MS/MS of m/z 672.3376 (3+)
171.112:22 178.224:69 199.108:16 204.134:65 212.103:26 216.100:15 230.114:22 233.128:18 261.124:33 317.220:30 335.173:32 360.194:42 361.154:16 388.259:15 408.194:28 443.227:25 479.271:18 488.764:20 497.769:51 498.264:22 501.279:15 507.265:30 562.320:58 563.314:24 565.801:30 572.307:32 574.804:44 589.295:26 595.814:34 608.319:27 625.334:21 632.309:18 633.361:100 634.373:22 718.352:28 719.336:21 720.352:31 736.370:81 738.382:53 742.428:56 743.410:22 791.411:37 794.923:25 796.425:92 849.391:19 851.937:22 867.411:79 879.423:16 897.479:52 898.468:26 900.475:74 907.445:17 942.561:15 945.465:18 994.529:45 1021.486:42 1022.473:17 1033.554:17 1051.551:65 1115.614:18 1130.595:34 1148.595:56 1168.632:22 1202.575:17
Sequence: FPYVTQMPGPTYASSAIGK
Confidence: 0.98
Modified residues: none
Formula: C93H139N21O27S
Calculated monoisotopic mass: 2013.9870 Da
Precursor error: +2.0 ppm
Share of listed intensity explained: 62%
Bond coverage: 14 of 18
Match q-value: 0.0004
Protein: C-phycocyanin alpha chain (cpcA, Q1XDA9)
Residues: 63-81
Observed mass: 2013.991 Da
Order not fixed by the main ion series: F1-Y3, G18-K19
Peak labels:
  633.361 y_7
  796.425 y_8
  736.370 b_6
  867.411 b_7
  204.134 y_2
  1051.551 y_11
  562.320 y_6
  1148.595 y_12
  897.479 y_9
  497.769 y_10 2+
  994.529 y_10
  574.804 y_12 2+
  1021.486 b_9
  360.194 PYV internal
  1130.595 y_12-H2O
  261.124 PY internal
  507.265 b_4
  317.220 y_3
  565.801 y_12-H2O 2+
  408.194 b_3
  718.352 b_6-H2O
  608.319 b_5
  212.103 TQ-H2O internal
  230.114 TQ internal
  171.112 IG internal
  719.336 b_6-NH3
  488.764 y_10-H2O 2+
  849.391 b_7-H2O
  479.271 a_4
  233.128 PY-CO internal
  1033.554 y_11-H2O
  1202.575 b_11-NH3
  361.154 TQM internal
  199.108 PT internal
  388.259 y_4

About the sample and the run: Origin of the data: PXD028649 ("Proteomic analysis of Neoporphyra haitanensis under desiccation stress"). Taxon: Pyropia haitanensis. Sample details: material: thalli; treatment: desiccation to 5% relative water content. The proteins had been digested by trypsin. The measurements used Orbitrap Fusion Lumos as the mass spectrometer and HCD for fragmentation.